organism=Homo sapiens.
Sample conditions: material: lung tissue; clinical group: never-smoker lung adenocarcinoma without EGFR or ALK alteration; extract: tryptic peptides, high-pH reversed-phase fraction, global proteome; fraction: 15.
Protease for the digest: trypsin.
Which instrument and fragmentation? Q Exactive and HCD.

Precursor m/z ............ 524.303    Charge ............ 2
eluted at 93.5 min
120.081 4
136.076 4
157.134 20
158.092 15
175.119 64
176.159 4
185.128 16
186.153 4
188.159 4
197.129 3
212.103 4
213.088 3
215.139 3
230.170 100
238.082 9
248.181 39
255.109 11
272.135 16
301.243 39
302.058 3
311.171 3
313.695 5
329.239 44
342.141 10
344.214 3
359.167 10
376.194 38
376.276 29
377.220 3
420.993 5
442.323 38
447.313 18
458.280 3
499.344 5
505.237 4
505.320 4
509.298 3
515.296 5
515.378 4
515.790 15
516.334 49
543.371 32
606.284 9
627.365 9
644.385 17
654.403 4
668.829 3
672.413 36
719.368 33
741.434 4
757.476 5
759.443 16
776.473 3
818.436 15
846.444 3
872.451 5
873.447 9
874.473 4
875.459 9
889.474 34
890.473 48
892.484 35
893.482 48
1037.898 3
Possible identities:
- (+229.16)-VLTESNR [99%]
Modified residues: a TMT 6/10/11-plex tag on the N-terminus
Elemental formula: C41[13C]4H79N12[15N]O15
Monoisotopic mass: 1046.5923 Da
Intensity explained: 51%
Bonds covered: 6 of 6
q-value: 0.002
Precursor neutral mass: 1046.591 Da
Residues the ladder does not order: none
Peak annotations: 175.119: y1, 376.194: y3, 505.237: y4, 606.284: y5, 719.368: y6, 329.239: b1, 442.323: b2, 543.371: b3, 672.413: b4, 759.443: b5, 158.092: y1-NH3, 272.135: y2-NH3, 359.167: y3-NH3, 654.403: b4-H2O, 741.434: b5-H2O, 301.243: a1, 515.378: a3, 515.296: prec-H2O 2+, 515.790: prec-NH3 2+, 197.129: internal LT-H2O, 215.139: internal LT, 230.170: intact tag